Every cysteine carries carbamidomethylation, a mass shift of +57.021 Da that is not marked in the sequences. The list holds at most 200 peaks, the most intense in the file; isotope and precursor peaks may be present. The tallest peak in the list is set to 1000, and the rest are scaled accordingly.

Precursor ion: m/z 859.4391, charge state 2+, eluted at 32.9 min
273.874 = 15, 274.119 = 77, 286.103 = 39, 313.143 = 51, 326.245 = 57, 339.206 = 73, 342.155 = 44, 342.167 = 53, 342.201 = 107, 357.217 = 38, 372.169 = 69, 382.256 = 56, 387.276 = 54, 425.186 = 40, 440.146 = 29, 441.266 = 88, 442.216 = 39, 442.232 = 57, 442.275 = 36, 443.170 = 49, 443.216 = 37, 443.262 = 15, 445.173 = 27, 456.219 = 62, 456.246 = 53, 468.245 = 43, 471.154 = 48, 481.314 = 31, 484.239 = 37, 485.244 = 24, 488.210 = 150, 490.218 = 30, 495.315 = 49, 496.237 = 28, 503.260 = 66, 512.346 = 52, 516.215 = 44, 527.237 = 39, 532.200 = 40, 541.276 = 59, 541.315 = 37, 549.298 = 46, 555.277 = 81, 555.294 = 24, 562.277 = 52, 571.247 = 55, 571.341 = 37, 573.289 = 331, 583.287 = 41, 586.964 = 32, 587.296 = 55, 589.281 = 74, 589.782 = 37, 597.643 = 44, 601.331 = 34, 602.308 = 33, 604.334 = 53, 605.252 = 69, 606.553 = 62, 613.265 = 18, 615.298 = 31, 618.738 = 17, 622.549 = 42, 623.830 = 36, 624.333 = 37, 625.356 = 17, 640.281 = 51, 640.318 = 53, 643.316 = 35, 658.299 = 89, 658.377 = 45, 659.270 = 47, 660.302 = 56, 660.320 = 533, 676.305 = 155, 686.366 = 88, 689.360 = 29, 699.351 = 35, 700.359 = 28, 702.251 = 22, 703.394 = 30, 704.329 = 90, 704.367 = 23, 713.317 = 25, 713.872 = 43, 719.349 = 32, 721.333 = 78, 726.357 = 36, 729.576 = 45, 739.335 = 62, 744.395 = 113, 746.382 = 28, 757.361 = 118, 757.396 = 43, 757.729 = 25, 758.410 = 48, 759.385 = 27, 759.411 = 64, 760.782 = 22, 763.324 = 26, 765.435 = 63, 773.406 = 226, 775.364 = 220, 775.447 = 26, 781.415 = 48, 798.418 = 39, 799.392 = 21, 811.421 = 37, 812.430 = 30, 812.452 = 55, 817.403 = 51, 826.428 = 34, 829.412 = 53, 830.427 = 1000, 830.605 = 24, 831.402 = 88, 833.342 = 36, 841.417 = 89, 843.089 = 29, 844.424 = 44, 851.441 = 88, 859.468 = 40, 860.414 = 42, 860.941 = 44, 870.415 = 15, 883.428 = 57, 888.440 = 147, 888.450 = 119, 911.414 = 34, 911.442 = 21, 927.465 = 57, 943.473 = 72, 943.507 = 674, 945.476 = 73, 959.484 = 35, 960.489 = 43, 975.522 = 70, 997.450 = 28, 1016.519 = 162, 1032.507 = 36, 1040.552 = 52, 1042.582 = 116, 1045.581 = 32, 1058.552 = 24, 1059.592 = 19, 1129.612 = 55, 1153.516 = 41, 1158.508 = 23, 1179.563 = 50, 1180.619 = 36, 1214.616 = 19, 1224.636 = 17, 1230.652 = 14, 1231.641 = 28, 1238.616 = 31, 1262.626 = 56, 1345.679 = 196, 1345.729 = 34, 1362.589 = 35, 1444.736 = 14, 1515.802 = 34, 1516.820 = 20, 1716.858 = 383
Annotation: 573.289 (y5), 660.320 (y6), 773.406 (y7), 830.427 (y8), 943.507 (y9), 1042.582 (y10), 1129.612 (y11), 1230.652 (y12), 1345.679 (y13), 1444.736 (y14), 1515.802 (y15), 758.410 (y15++), 274.119 (b3), 488.210 (b5), 676.305 (b7), 775.364 (b8), 888.450 (b9), 945.476 (b10), 1058.552 (b11), 555.277 (y5-H2O), 713.872 (y14-H2O++), 571.247 (b6-H2O), 658.299 (b7-H2O), 757.361 (b8-H2O), 927.465 (b10-H2O), 1040.552 (b11-H2O), 1224.636 (b13-H2O), 357.217 (internal SVLG)
Proposed peptide: AMAVDTSVLGLSPEEAK
Estimated probability: 99%
Other contenders: -
Mods: none; Molecular formula: C73H124N18O27S; Theoretical neutral mass: 1716.8604 Da; Precursor mass error: +1.9 ppm; Intensity explained: 42%; Measured neutral mass: 1716.864 Da

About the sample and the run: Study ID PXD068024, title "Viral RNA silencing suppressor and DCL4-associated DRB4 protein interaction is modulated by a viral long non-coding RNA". The sample comes from Nicotiana benthamiana. Sample conditions: material: leaf; treatment: TurboID-EYFP-p14 (bait); extract: streptavidin enrichment of biotinylated proteins; dose: 200 µM biotin; time: 40 h post-infiltration plus 6 h biotin; method: timsTOF Pro 2, DDA. The proteins were cleaved with trypsin.